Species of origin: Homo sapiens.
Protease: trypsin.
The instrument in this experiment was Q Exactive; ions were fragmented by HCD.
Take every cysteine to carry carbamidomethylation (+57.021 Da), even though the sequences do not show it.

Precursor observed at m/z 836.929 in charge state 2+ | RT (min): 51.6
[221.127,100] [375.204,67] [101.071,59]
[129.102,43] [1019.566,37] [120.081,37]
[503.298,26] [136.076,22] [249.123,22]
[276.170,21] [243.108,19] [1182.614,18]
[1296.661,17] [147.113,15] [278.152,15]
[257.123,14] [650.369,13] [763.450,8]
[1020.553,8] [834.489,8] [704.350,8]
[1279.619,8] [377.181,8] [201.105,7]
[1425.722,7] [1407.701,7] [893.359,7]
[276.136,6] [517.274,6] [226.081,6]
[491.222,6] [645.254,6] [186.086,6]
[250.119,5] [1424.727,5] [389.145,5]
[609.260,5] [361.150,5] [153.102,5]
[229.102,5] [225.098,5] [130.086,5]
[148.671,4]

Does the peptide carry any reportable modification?
No, nothing to report.

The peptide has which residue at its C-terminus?
K (lysine).

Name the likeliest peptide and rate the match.
1) TFQNYGQALFKPMK 99%

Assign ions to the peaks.
101.071 [imm(Q)] | 120.081 [imm(F)] | 129.102 [y1-H2O] | 130.086 [y1-NH3] | 136.076 [imm(Y)] | 147.113 [y1] | 186.086 [internal GQ] | 201.105 [internal PM-CO] | 221.127 [a2] | 229.102 [internal PM] | 243.108 [internal QN] | 249.123 [b2] | 257.123 [internal GQA] | 276.170 [internal FK] | 278.152 [y2] | 375.204 [y3] | 377.181 [b3] | 491.222 [b4] | 503.298 [y4] | 650.369 [y5] | 704.350 [y12-NH3++] | 763.450 [y6] | 834.489 [y7] | 1019.566 [y9] | 1182.614 [y10] | 1296.661 [y11] | 1407.701 [y12-NH3] | 1424.727 [y12] | 1425.722 [y12 iso1]

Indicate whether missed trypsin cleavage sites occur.
No missed sites.

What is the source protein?
Extracellular serine/threonine protein kinase FAM20C (FAM20C, Q8IXL6), residues 275 to 288.

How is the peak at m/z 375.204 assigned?
Peak m/z 375.204 -> y3: the last 3 residues (PMK), charge 1+.

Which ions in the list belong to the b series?
b2, b3 and b4.